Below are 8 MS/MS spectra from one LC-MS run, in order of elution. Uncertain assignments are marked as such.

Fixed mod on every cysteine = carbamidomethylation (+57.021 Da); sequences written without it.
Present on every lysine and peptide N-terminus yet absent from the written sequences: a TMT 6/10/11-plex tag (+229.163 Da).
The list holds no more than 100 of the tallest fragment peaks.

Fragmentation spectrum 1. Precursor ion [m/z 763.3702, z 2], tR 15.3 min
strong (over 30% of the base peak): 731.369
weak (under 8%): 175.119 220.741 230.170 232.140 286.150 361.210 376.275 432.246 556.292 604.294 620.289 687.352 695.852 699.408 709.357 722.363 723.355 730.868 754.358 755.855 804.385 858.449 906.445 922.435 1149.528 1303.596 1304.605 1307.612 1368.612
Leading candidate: MAGDGM(+15.99)NSTIQR
Conf.: likely, 80%
Lower-ranked matches: M(+15.99)AGDGMNSTIQR (unlikely, 10%)
The peaks do not settle the modification site.
Protein match: Cell shape-determining protein MreB (mreB, A0A6P1ZIH9) | Location: 185-196 | Protein's organism: Oceanidesulfovibrio marinus
Fragment annotation for the leading candidate: 731.369 precursor-CH4SO^2 | 175.119 y1 | 230.170 intact tag | 604.294 b4 | 361.210 b1 | 286.150 y2-NH3 | 754.358 precursor-H2O^2 | 922.435 y8 | 432.246 b2

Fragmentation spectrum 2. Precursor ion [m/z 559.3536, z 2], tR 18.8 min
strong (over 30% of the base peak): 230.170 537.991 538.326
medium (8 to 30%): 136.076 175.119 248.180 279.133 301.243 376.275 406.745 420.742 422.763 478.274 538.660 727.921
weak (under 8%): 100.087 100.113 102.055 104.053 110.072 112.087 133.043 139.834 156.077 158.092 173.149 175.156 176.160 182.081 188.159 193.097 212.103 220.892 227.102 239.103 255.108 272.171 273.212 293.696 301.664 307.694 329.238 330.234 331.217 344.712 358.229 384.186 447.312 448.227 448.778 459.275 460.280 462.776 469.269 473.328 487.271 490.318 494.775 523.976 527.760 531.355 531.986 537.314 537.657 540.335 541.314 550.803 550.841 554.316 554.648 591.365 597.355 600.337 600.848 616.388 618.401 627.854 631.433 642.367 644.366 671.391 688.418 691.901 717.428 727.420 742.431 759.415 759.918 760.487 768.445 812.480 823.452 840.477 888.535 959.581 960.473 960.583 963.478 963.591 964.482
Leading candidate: GALEAAK
Conf.: unlikely, 30%
Lower-ranked matches: GAIEAAK (unlikely, 25%); GAEIAAK (unlikely, 20%)
Fragment annotation for the leading candidate: 230.170 intact tag | 376.275 y1 | 358.229 b2 | 447.312 y2 | 671.391 b5 | 742.431 b6 | 330.234 a2 | 550.841 precursor-NH3^2 | 102.055 immonium E

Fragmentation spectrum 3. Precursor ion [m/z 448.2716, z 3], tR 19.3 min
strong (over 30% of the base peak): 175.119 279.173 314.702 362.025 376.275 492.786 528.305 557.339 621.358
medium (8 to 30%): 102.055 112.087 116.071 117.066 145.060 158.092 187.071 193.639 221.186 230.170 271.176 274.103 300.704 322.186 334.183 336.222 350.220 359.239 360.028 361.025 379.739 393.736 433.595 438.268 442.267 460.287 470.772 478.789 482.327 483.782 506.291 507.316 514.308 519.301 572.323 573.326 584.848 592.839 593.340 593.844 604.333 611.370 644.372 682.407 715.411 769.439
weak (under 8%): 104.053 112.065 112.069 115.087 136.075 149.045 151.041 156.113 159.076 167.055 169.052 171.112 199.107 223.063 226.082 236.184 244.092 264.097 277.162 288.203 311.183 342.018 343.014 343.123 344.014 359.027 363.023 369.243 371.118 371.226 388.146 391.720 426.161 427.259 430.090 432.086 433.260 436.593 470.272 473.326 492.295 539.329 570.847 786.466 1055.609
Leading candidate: RLEASPTALR
Conf.: confident, 99%
Modifications: only the fixed ones | Chemical formula: C55[13C]4H104N17[15N]O17 | Theoretical neutral mass: 1341.7931 Da | Protein match: HEAT repeat domain-containing protein (DQK91_12870, A0A6P1ZFV3) | Location: 226-235 | Protein's organism: Oceanidesulfovibrio marinus | Order not shown by the fragments: L2-E3
Fragment annotation: 175.119 y1 | 528.305 b8^2 | 557.339 y5 | 492.786 b7^2 | 314.702 b3^2 | 279.173 y5^2 | 102.055 immonium E | 442.267 b6^2 | 460.287 y4 | 611.370 b3-NH3 | 158.092 y1-NH3 | 682.407 b4-NH3 | 230.170 intact tag | 393.736 b5^2 | 483.782 b7-H2O^2 | 644.372 y6 | 715.411 y7 | 584.848 b9^2 | 359.239 y3 | 193.639 b1^2 | 519.301 b8-H2O^2 | 112.087 immonium R-NH3 | 350.220 b4^2 | 482.327 b2-NH3 | 271.176 y2-NH3 | 769.439 b5-NH3 | 1055.609 b8 | 199.107 internal-PT | 171.112 internal-PT-CO | 159.076 internal-AS | 288.203 y2 | 433.260 b6-H2O^2 | 786.466 b5 | 539.329 y5-H2O

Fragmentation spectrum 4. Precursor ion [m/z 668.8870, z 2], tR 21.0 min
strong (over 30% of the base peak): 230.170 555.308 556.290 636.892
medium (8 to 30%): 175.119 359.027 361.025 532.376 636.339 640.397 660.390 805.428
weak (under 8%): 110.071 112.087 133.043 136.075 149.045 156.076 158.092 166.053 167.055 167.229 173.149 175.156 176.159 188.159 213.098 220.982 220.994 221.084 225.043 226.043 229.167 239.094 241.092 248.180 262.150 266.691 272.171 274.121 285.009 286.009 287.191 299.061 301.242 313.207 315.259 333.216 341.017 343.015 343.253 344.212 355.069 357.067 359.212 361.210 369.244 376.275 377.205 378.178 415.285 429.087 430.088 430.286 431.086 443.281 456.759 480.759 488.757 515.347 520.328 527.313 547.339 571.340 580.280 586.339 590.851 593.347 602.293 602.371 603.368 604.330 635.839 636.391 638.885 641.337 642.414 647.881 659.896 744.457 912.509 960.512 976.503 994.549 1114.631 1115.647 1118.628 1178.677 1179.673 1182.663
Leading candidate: GGVGAVM(+15.99)GSK
Conf.: probable, 90%
Modifications: oxidation on M7 | Chemical formula: C51[13C]8H103N13[15N]2O17S | Theoretical neutral mass: 1335.7586 Da | Protein match: Aldehyde ferredoxin oxidoreductase (DQK91_14670, A0A6P1ZDK1) | Location: 190-199 | Protein's organism: Oceanidesulfovibrio marinus | Order not shown by the fragments: G4-A5, V6-M7, G8-S9
Fragment annotation: 230.170 intact tag | 344.212 b2 | 376.275 y1 | 415.285 a3 | 571.340 b5 | 520.328 y3 | 443.281 b3 | 603.368 y4-CH4SO | 287.191 b1

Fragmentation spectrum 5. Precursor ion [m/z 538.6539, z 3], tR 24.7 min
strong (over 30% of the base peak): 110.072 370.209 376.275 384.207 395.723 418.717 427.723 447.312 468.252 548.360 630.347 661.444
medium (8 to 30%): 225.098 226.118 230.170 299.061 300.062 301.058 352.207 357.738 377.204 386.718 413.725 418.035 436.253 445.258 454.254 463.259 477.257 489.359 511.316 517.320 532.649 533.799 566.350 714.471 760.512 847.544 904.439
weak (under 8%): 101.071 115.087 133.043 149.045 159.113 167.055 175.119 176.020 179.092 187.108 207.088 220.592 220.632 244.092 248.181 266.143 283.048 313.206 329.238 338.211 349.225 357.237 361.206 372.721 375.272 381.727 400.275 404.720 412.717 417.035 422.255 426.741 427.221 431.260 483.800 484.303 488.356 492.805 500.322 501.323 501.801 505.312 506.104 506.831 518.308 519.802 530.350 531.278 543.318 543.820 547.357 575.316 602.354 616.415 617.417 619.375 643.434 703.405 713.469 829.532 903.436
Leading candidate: M(+15.99)PGVHSVLTAK
Conf.: confident, 99%
Modifications: oxidation on M1 | Chemical formula: C66[13C]8H126N16[15N]2O19S | Theoretical neutral mass: 1612.9376 Da | Order not shown by the fragments: P2-G3
Fragment annotation: 548.360 y3 | 110.072 immonium H | 427.723 b6^2 | 661.444 y4 | 418.717 b6-H2O^2 | 384.207 b5^2 | 376.275 y1 | 447.312 y2 | 468.252 b7-H2O^2 | 630.347 b4 | 847.544 y6 | 566.350 b4-CH4SO | 760.512 y5 | 477.257 b7^2 | 230.170 intact tag | 532.649 precursor-H2O^3 | 377.204 b1 | 517.320 precursor-CH4SO^3 | 225.098 internal-HS | 533.799 b8^2 | 602.354 a4 | 575.316 b9-H2O^2 | 492.805 y7^2 | 159.113 internal-SV-CO | 531.278 b3 | 187.108 internal-SV | 484.303 y7-H2O^2 13C | 643.434 y4-H2O | 483.800 y7-H2O^2 | 207.088 internal-HS-H2O | 703.405 b5-CH4SO | 619.375 y10^2 | 829.532 y6-H2O | 530.350 y3-H2O

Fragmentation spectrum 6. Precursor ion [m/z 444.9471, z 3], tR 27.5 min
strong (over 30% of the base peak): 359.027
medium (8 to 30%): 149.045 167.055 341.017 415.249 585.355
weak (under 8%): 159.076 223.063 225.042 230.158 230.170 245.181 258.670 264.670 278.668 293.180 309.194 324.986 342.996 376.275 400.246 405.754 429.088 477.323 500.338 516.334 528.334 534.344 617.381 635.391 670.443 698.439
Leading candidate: GQLGLTGTK
Conf.: confident, 99%
Modifications: only the fixed ones | Chemical formula: C53[13C]8H107N13[15N]2O17 | Theoretical neutral mass: 1331.8178 Da | Order not shown by the fragments: G1-Q2
Fragment annotation: 585.355 b4 | 415.249 b2 | 534.344 y3 | 376.275 y1 | 477.323 y2 | 698.439 b5 | 258.670 y3-H2O^2 | 635.391 y4 | 309.194 y4-H2O^2 | 528.334 b3 | 516.334 y3-H2O | 617.381 y4-H2O | 230.170 intact tag | 670.443 a5 | 500.338 a3 | 230.158 y2-H2O^2

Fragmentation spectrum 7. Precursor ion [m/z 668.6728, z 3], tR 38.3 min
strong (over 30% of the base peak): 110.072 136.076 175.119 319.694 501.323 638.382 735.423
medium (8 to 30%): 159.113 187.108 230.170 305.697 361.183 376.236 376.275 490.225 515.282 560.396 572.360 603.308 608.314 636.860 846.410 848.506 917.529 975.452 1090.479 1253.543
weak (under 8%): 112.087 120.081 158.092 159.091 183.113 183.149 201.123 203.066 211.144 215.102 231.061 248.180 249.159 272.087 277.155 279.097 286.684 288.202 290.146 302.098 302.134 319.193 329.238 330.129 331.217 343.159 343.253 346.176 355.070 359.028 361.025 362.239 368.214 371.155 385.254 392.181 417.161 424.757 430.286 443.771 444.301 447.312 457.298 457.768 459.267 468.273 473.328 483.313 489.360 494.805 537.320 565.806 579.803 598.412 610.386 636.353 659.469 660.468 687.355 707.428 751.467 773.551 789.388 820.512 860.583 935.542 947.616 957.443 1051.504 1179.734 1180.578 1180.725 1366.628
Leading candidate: VTAHLYDEGWLEADR
Conf.: confident, 99%
Modifications: only the fixed ones | Chemical formula: C87[13C]4H135N22[15N]O28 | Theoretical neutral mass: 2002.9951 Da | Order not shown by the fragments: none
Fragment annotation: 319.694 b4^2 | 110.072 immonium H | 501.323 b3 | 175.119 y1 | 638.382 b4 | 136.076 immonium Y | 376.236 b5^2 | 515.282 b7^2 | 230.170 intact tag | 846.410 y7 | 1090.479 y9 | 1253.543 y10 | 975.452 y8 | 603.308 y5 | 608.314 b9^2 | 361.183 y3 | 490.225 y4 | 610.386 a4 | 430.286 b2 | 249.159 internal-LY-CO | 789.388 y6 | 159.091 immonium W | 457.768 b6^2 | 751.467 b5 | 579.803 b8^2 | 473.328 a3 | 302.098 internal-DEG | 1366.628 y11 | 329.238 b1 | 957.443 y8-H2O | 158.092 y1-NH3 | 279.097 internal-YD | 392.181 internal-LYD | 290.146 y2 | 483.313 b3-H2O | 277.155 internal-LY | 112.087 immonium R-NH3

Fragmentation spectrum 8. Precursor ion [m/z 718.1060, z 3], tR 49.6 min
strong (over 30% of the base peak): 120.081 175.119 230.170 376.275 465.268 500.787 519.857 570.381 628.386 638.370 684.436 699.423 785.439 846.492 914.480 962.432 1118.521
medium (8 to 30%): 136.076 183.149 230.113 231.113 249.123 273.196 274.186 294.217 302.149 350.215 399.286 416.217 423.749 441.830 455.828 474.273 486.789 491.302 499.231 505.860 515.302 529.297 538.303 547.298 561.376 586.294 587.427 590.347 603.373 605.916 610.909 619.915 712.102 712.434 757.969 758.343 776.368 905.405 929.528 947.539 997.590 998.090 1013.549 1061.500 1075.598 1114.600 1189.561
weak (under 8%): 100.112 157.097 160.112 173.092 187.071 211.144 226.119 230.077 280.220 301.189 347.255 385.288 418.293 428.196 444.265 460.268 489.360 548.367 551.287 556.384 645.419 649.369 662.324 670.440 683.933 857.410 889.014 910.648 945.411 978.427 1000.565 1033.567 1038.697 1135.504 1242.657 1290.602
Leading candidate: KPLIQTVEFFDK
Conf.: confident, 99%
Modifications: only the fixed ones | Chemical formula: C94[13C]12H169N18[15N]3O25 | Theoretical neutral mass: 2151.2912 Da | Protein match: Protein HflC (hflC, A0A6P1ZMA4) | Location: 52-63 | Protein's organism: Oceanidesulfovibrio marinus | Order not shown by the fragments: P2-L3
Fragment annotation: 120.081 immonium F | 376.275 y1 | 570.381 b6^2 | 684.436 b8^2 | 519.857 b5^2 | 638.370 y3 | 785.439 y4 | 230.170 intact tag | 914.480 y5 | 619.915 b7^2 | 474.273 y2-NH3 | 455.828 b4^2 | 491.302 y2 | 399.286 b3^2 | 712.434 precursor-NH3^3 | 587.427 b1 | 757.969 b9^2 | 561.376 b6-H2O^2 | 610.909 b7-H2O^2 | 294.217 b1^2 | 712.102 precursor-H2O^3 | 1013.549 y6 | 1114.600 y7 | 910.648 b4 | 889.014 b11^2 | 1242.657 y8 | 1038.697 b5

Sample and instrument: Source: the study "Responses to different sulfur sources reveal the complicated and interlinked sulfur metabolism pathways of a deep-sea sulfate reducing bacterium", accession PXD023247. The sample derives from Oceanidesulfovibrio marinus. Conditions of this sample: run type: fraction series; strain: CS1; material: cells. Proteins were cut into peptides with trypsin. Instrument = Q Exactive Plus; fragmentation = HCD.